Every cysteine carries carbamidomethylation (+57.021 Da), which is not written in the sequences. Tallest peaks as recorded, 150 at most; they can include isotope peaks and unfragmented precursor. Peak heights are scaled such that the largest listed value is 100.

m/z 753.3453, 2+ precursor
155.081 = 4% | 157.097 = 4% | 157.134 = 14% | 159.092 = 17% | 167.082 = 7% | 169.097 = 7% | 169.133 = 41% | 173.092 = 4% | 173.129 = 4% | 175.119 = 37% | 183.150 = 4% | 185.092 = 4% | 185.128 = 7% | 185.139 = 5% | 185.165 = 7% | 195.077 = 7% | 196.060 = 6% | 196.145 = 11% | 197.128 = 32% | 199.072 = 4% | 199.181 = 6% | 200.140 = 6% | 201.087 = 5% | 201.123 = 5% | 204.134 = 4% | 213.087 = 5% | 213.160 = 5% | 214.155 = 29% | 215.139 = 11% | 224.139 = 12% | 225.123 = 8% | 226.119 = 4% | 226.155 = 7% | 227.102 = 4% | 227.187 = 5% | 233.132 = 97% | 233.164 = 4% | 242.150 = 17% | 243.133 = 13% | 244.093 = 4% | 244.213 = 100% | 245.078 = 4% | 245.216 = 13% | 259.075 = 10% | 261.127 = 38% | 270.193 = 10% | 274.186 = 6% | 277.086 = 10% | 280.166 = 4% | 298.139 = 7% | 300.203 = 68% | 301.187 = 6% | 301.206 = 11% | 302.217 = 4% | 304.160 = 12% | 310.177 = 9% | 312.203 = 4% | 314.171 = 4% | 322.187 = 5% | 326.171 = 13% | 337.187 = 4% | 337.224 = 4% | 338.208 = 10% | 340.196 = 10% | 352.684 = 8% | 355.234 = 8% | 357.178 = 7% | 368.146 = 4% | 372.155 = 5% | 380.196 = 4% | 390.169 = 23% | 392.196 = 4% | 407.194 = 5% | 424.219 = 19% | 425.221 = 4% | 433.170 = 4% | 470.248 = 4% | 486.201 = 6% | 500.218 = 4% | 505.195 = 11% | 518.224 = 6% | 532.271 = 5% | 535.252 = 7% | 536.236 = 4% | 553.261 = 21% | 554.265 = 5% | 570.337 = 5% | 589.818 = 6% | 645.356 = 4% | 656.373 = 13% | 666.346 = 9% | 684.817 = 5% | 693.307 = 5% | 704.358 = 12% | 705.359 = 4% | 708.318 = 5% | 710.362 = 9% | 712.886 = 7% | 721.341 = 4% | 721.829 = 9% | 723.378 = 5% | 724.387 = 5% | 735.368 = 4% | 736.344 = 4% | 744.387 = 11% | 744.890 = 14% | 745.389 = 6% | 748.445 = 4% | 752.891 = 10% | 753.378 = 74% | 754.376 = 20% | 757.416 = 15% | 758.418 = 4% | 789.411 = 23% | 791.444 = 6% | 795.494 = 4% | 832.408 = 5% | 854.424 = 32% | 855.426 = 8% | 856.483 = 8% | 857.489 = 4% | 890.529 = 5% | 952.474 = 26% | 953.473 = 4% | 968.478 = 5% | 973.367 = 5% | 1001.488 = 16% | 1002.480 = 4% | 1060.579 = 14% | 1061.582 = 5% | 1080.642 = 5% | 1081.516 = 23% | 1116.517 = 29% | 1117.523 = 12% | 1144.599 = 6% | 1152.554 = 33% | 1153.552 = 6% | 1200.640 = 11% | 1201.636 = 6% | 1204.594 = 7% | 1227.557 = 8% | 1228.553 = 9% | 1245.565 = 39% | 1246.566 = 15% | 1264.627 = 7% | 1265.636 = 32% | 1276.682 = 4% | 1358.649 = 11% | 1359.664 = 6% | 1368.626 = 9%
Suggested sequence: M[Oxidation]LEDFTSIENYK
Match probability: 0.99
Modified residues: oxidation on M1
Molecular formula: C66H100N14O24S
Calculated mass: 1504.6756 Da
Precursor error: +0.3 ppm
Explained intensity: 29%
Bond coverage: 9 of 11
Neutral mass: 1504.676 Da
Explained peaks: 197.128 = b2-CH4SO+; 233.132 = a2+; 261.127 = b2+; 310.177 = y2+; 326.171 = b3-CH4SO+; 357.178 = internal IEN; 372.155 = b3-H2O+; 390.169 = b3+; 407.194 = y3-NH3+; 424.219 = y3+; 425.221 = y3+ M+1; 505.195 = b4+; 535.252 = y4-H2O+; 536.236 = y4-NH3+; 553.261 = y4+; 554.265 = y4+ M+1; 666.346 = y5+; 721.341 = prec-CH4SO++; 735.368 = y6-H2O+; 736.344 = y6-NH3+; 854.424 = y7+; 855.426 = y7+ M+1; 1001.488 = y8+; 1116.517 = y9+; 1117.523 = y9+ M+1; 1227.557 = y10-H2O+; 1228.553 = y10-H2O+ M+1; 1245.565 = y10+; 1246.566 = y10+ M+1; 1358.649 = y11+; 1359.664 = y11+ M+1
Likely co-fragmented peptide: QIGM[Oxidation]GFVTPAEAIR, 2+, precursor 753.39. Ions: 175.119 = y1+; 242.150 = b2+; 656.373 = y6+; 757.416 = y7+; 856.483 = y8+; 1060.579 = y10+; 1264.627 = y12+

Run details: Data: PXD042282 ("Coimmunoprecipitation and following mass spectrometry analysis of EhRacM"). organism=Entamoeba histolytica HM-1:IMSS. Sample conditions: strain: HM-1:IMSS; material: trophozoites; genotype: HA-EhRacM overexpression; treatment: DSP crosslinking; medium: BIS medium; extract: anti-HA co-immunoprecipitation eluate. For digestion, trypsin was used. Mass spectrometer: Orbitrap Fusion Lumos.